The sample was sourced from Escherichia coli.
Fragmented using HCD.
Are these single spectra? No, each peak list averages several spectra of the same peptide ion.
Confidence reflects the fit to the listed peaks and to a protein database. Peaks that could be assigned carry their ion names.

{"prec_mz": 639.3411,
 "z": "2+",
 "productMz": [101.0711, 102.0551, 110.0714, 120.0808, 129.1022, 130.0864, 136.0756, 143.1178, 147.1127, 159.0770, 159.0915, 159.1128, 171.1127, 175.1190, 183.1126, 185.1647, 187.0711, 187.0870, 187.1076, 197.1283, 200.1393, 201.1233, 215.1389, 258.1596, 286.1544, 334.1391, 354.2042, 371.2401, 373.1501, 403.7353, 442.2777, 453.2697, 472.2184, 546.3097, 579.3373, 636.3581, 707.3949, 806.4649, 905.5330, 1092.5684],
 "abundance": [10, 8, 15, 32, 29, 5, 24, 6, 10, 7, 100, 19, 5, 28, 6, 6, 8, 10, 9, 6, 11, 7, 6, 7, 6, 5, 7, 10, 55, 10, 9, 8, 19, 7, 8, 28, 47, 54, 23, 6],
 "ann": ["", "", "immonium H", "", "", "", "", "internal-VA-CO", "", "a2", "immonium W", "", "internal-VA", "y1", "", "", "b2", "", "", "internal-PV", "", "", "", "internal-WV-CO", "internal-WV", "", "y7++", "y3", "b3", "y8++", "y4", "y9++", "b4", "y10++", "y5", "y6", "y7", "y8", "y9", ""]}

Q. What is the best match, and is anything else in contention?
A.
* DAWVVAGHAPVR (near certain, 99%)

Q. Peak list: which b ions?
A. b2, b3 and b4.